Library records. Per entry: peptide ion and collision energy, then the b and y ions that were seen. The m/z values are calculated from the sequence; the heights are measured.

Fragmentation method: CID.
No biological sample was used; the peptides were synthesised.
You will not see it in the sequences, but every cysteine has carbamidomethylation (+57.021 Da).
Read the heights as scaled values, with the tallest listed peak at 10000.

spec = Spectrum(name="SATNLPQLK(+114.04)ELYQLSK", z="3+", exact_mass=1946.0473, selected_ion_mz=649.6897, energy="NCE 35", ms2=[(234.145,400,"y2"),(260.124,100,"b3"),(347.229,400,"y3"),(374.167,200,"b4"),(440.742,200,"y7^2"),(475.287,700,"y4"),(487.251,1200,"b5"),(534.296,200,"b9^2"),(561.811,1100,"y8^2"),(584.304,200,"b6"),(598.817,400,"b10^2"),(618.353,1200,"y9^2"),(638.351,6401,"y5"),(712.362,200,"b7"),(730.909,7900,"y11^2"),(736.891,200,"b12^2"),(751.435,1100,"y6"),(787.451,2600,"y12^2"),(800.920,100,"b13^2"),(825.446,300,"b8"),(844.473,3799,"y13^2"),(857.462,300,"b14^2"),(880.477,1500,"y7"),(894.996,10000,"y14^2"),(900.978,100,"b15^2")])

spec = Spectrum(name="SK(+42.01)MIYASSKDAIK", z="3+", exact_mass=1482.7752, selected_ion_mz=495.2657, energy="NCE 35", ms2=[(147.113,100,"y1"),(258.145,2200,"b2"),(331.234,400,"y3"),(333.170,100,"b5^2"),(368.689,200,"b6^2"),(374.714,1000,"y7^2"),(389.185,1100,"b3"),(410.232,700,"y8^2"),(412.205,100,"b7^2"),(446.261,200,"y4"),(455.721,100,"b8^2"),(502.269,500,"b4"),(519.768,100,"b9^2"),(548.306,2100,"y10^2"),(574.356,600,"y5"),(577.282,100,"b10^2"),(612.800,200,"b11^2"),(613.826,10000,"y11^2"),(661.388,800,"y6"),(665.333,900,"b5"),(698.879,700,"y12^2"),(736.370,400,"b6"),(748.420,1500,"y7"),(819.457,600,"y8"),(982.520,600,"y9")])

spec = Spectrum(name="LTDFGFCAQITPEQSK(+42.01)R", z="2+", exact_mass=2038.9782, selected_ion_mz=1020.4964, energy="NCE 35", ms2=[(432.257,600,"y3"),(477.234,100,"b4"),(534.256,200,"b5"),(560.315,600,"y4"),(564.804,100,"y9^2"),(681.324,400,"b6"),(689.358,200,"y5"),(782.383,300,"y13^2"),(786.410,10000,"y6"),(841.355,400,"b7"),(855.917,700,"y14^2"),(887.458,7998,"y7"),(912.392,600,"b8"),(913.431,700,"y15^2"),(963.954,300,"y16^2"),(1000.542,1801,"y8"),(1040.451,1100,"b9"),(1128.601,1300,"y9"),(1153.535,3301,"b10"),(1199.638,900,"y10"),(1254.582,2900,"b11"),(1359.669,1200,"y11"),(1480.678,300,"b13"),(1506.737,300,"y12"),(1563.758,300,"y13"),(1608.736,300,"b14"),(1865.874,200,"b16")])

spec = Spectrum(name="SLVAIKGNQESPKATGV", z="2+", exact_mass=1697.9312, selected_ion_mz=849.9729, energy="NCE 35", ms2=[(371.229,100,"b4"),(456.269,1100,"b9^2"),(475.287,1000,"y5"),(484.313,1300,"b5"),(520.790,200,"b10^2"),(544.273,100,"y11^2"),(572.340,6499,"y6"),(608.320,1300,"y12^2"),(612.408,1000,"b6"),(612.833,200,"b12^2"),(659.372,4299,"y7"),(664.862,1000,"y13^2"),(669.429,1300,"b7"),(712.399,3701,"b14^2"),(749.915,8301,"y15^2"),(762.923,2900,"b15^2"),(783.472,1100,"b8"),(788.415,1300,"y8"),(791.433,3501,"b16^2"),(806.457,700,"y16^2"),(911.531,1700,"b9"),(916.473,800,"y9"),(1030.516,1100,"y10"),(1040.573,2900,"b10"),(1087.538,10000,"y11"),(1127.605,4199,"b11"),(1215.633,3401,"y12"),(1224.658,200,"b12"),(1352.753,400,"b13"),(1498.822,400,"y15")])

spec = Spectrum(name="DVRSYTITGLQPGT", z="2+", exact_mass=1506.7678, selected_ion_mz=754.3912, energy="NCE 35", ms2=[(274.140,2600,"y3"),(371.204,200,"b3"),(402.198,700,"y4"),(497.254,200,"b9^2"),(515.282,100,"y5"),(553.796,300,"b10^2"),(572.304,500,"y6"),(617.825,500,"b11^2"),(621.299,500,"b5"),(647.344,400,"y12^2"),(666.351,500,"b12^2"),(673.352,1600,"y7"),(694.862,3601,"b13^2"),(696.878,500,"y13^2"),(722.347,1000,"b6"),(786.436,200,"y8"),(835.431,1600,"b7"),(887.483,200,"y9"),(936.479,1200,"b8"),(993.500,300,"b9"),(1106.584,2300,"b10"),(1137.579,100,"y11"),(1234.643,10000,"b11")])

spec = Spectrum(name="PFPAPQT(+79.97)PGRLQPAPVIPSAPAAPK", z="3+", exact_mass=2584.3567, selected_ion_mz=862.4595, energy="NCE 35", ms2=[(244.166,164,"y2"),(245.128,328,"b2"),(315.203,164,"y3"),(342.181,492,"b3"),(369.711,328,"y8^2"),(386.240,164,"y4"),(413.218,984,"b4"),(426.253,328,"y9^2"),(483.293,328,"y5"),(510.271,656,"b5"),(524.313,984,"y11^2"),(554.330,328,"y6"),(559.832,328,"y12^2"),(565.263,328,"b10^2"),(608.358,1312,"y13^2"),(621.805,492,"b11^2"),(638.330,656,"b6"),(641.362,656,"y7"),(672.388,656,"y14^2"),(685.834,1803,"b12^2"),(728.930,656,"y15^2"),(734.361,1148,"b13^2"),(738.414,3935,"y8"),(769.879,3935,"b14^2"),(806.980,820,"y16^2"),(818.406,1803,"b15^2"),(819.344,1312,"b7"),(835.491,1803,"y17^2"),(851.499,984,"y9"),(867.940,164,"b16^2"),(884.017,10000,"y18^2"),(916.396,656,"b8"),(924.482,1312,"b17^2"),(950.567,164,"y10"),(973.008,328,"b18^2"),(973.418,328,"b9"),(974.524,656,"y19^2"),(1016.524,492,"b19^2"),(1038.554,2296,"y20^2"),(1047.620,4428,"y11"),(1052.043,328,"b20^2"),(1087.080,5905,"y21^2"),(1100.569,492,"b21^2"),(1118.657,328,"y12"),(1122.599,2296,"y22^2"),(1129.519,328,"b10"),(1136.088,492,"b22^2"),(1171.125,5905,"y23^2"),(1215.710,2296,"y13"),(1220.133,492,"b24^2"),(1370.662,656,"b12"),(1456.852,164,"y15")])

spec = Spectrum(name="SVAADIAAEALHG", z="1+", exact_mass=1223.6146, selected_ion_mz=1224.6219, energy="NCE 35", ms2=[(397.219,300,"y4"),(526.262,600,"y5"),(557.293,100,"b6"),(597.299,700,"y6"),(628.330,400,"b7"),(668.336,1000,"y7"),(699.367,300,"b8"),(781.420,1200,"y8"),(828.410,1500,"b9"),(896.447,400,"y9"),(899.447,3701,"b10"),(967.484,600,"y10"),(1012.531,1400,"b11"),(1038.521,700,"y11"),(1137.590,200,"y12"),(1149.590,10000,"b12")])

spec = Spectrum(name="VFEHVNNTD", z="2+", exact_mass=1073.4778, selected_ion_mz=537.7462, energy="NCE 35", ms2=[(235.092,1216,"y2"),(247.144,540,"b2"),(349.135,540,"y3"),(420.704,540,"b7^2"),(463.178,2433,"y4"),(471.227,10000,"b8^2"),(488.212,270,"y8^2"),(513.246,540,"b4"),(612.314,1216,"b5"),(699.306,270,"y6"),(726.357,1216,"b6"),(828.348,1081,"y7"),(840.400,2703,"b7"),(941.448,540,"b8"),(975.417,135,"y8")])

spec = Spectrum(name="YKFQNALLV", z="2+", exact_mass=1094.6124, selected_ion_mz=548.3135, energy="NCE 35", ms2=[(231.170,2700,"y2"),(284.150,500,"b4^2"),(292.166,2300,"b2"),(344.254,600,"y3"),(376.690,100,"b6^2"),(415.292,600,"y4"),(433.232,1400,"b7^2"),(439.234,400,"b3"),(466.782,800,"y8^2"),(489.774,10000,"b8^2"),(529.334,1100,"y5"),(567.293,1300,"b4"),(657.393,300,"y6"),(681.336,1000,"b5"),(752.373,1700,"b6"),(804.461,2100,"y7"),(865.457,8398,"b7"),(932.556,200,"y8"),(978.541,4600,"b8")])

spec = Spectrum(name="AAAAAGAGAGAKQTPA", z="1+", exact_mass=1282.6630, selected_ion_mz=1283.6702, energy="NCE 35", ms2=[(484.251,400,"b7"),(541.273,400,"b8"),(544.309,300,"y5"),(612.310,700,"b9"),(669.331,300,"b10"),(672.367,400,"y7"),(740.369,800,"b11"),(800.426,500,"y9"),(868.464,900,"b12"),(928.485,1200,"y11"),(996.522,5200,"b13"),(999.522,800,"y12"),(1070.559,800,"y13"),(1097.570,10000,"b14"),(1141.596,800,"y14"),(1194.623,400,"b15"),(1212.633,300,"y15")])

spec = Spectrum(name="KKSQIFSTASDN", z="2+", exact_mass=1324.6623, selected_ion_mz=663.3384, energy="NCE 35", ms2=[(248.088,109,"y2"),(257.197,217,"b2"),(335.120,652,"y3"),(344.229,217,"b3"),(366.724,217,"b6^2"),(406.157,544,"y4"),(460.764,109,"b8^2"),(472.288,761,"b4"),(496.282,217,"b9^2"),(507.205,652,"y5"),(539.798,435,"b10^2"),(585.372,2935,"b5"),(594.237,1740,"y6"),(597.312,10000,"b11^2"),(599.291,978,"y11^2"),(732.440,3262,"b6"),(741.305,1414,"y7"),(819.472,978,"b7"),(920.520,1522,"b8"),(991.557,1957,"b9"),(1069.480,326,"y10"),(1078.589,544,"b10"),(1193.616,217,"b11"),(1197.575,435,"y11")])

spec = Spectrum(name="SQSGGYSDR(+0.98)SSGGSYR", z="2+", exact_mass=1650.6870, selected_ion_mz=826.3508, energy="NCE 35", ms2=[(303.130,600,"b3"),(338.182,1300,"y2"),(360.151,200,"b4"),(417.173,400,"b5"),(425.214,1100,"y3"),(482.236,1600,"y4"),(539.257,3999,"y5"),(580.236,1300,"b6"),(614.247,300,"b13^2"),(618.268,200,"y11^2"),(626.289,5200,"y6"),(646.779,300,"y12^2"),(667.268,900,"b7"),(675.289,500,"y13^2"),(713.321,9800,"y7"),(718.805,10000,"y14^2"),(782.295,3000,"b8"),(782.835,600,"y15^2"),(870.406,3999,"y8"),(939.380,1400,"b9"),(985.433,3601,"y9"),(1026.412,800,"b10"),(1072.465,9902,"y10"),(1113.444,800,"b11"),(1170.466,400,"b12"),(1227.487,400,"b13"),(1235.529,1801,"y11"),(1292.550,1600,"y12"),(1314.519,500,"b14"),(1349.572,3000,"y13"),(1436.604,4399,"y14"),(1477.583,700,"b15")])

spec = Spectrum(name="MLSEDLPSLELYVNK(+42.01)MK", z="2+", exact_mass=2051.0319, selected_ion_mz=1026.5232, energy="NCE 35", ms2=[(448.259,200,"y3"),(461.206,100,"b4"),(562.302,700,"y4"),(576.233,300,"b5"),(661.370,900,"y5"),(682.368,300,"y11^2"),(689.317,900,"b6"),(738.910,100,"y12^2"),(786.370,200,"b7"),(824.433,1000,"y6"),(860.945,200,"y14^2"),(904.461,800,"y15^2"),(937.518,1500,"y7"),(953.470,200,"b16^2"),(961.003,300,"y16^2"),(986.486,1000,"b9"),(1066.560,1700,"y8"),(1115.529,400,"b10"),(1179.644,500,"y9"),(1228.613,600,"b11"),(1266.676,500,"y10"),(1363.729,10000,"y11"),(1391.676,300,"b12"),(1476.813,600,"y12"),(1490.745,500,"b13"),(1591.840,500,"y13"),(1807.915,200,"y15")])